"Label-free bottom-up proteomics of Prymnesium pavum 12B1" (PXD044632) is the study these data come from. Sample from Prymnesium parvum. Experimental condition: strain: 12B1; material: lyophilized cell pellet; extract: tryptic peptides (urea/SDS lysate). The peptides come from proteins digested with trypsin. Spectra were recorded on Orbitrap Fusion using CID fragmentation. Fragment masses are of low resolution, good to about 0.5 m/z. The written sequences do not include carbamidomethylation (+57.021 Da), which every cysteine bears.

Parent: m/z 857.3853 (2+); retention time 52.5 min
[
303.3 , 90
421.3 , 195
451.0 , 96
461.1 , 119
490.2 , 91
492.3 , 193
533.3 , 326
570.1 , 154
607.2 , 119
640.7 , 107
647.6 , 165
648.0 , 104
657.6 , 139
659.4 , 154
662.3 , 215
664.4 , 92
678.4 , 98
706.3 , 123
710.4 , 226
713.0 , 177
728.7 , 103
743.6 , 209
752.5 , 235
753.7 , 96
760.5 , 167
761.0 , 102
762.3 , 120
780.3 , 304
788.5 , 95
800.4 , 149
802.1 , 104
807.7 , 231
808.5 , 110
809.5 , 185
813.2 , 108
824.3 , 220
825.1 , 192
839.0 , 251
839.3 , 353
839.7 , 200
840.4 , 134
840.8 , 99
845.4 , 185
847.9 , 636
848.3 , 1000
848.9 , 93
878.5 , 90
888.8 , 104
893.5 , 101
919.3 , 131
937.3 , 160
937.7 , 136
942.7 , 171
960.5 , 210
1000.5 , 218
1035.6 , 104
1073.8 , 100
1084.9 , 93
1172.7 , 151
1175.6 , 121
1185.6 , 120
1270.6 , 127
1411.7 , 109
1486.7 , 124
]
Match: QVYEQEQFETEQR (confident, 99%)
Modifications: none | Chemical formula: C73H108N20O28 | Error: -4.8 ppm | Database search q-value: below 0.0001 | Source protein: AAA+ ATPase domain-containing protein (AB1Y20_011111, A0AB34IND3) | Location: 836-848 | Neutral mass: 1712.756 Da
Interpreted peaks:
303.3  y2
492.3  a4
533.3  y4
662.3  y5
809.5  y6
848.3  prec-H2O^2
937.3  y7
1411.7  b11
1486.7  y11